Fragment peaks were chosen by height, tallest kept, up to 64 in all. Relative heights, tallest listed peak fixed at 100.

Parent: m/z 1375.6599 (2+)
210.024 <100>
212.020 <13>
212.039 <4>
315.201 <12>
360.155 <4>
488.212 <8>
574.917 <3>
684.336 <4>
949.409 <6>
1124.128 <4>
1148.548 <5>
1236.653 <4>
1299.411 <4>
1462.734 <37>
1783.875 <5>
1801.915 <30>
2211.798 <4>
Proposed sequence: no peptide assigned
Neutral mass: 2749.305 Da

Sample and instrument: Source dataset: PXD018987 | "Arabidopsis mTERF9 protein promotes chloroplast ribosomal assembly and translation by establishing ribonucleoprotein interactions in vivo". Organism: Arabidopsis thaliana. MS/MS acquired on Q Exactive.